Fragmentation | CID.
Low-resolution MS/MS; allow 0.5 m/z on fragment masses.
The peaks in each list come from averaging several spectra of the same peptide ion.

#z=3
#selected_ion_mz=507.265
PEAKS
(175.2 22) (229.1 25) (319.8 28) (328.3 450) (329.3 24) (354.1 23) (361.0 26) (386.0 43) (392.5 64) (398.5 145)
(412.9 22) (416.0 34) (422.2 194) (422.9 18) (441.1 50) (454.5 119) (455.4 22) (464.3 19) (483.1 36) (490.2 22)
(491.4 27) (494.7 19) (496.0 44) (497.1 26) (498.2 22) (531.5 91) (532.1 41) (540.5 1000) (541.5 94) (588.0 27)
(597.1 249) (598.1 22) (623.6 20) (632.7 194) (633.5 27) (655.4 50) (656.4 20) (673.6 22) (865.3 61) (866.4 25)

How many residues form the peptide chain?
Peptide length = 13 residues.

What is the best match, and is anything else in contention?
C[+39.9949]LALATHDNPLRR
Chance of being right: 99%

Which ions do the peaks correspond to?
540.5 [y9++] | 328.3 [b3+ or y5++] | 597.1 [y10++] | 422.2 [y11+++] | 632.7 [y11++] | 398.5 [y10+++] | 454.5 [y7++] | 531.5 [y9-H2O++] | 865.3 [b8+] | 655.4 [y5+] | 441.1 [b4+] | 386.0 [y6++] | 229.1 [a2+] | 866.4 [b8+ isotope] | 175.2 [y1+] | 490.2 [b9++] | 673.6 [b12++] | 656.4 [y5+ isotope]

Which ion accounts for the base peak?
m/z 540.5 is due to y9++, that is, the last 9 residues (ATHDNPLRR), charge 2+.

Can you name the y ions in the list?
y1, y5, y6, y7, y9, y10 and y11.

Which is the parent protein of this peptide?
Sarcoplasmic/endoplasmic reticulum calcium ATPase 2 (Atp2a2, P11507), residues 560 to 572.

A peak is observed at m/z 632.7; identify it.
Ion y11++ is the peak at m/z 632.7: the last 11 residues (ALATHDNPLRR), charge 2+.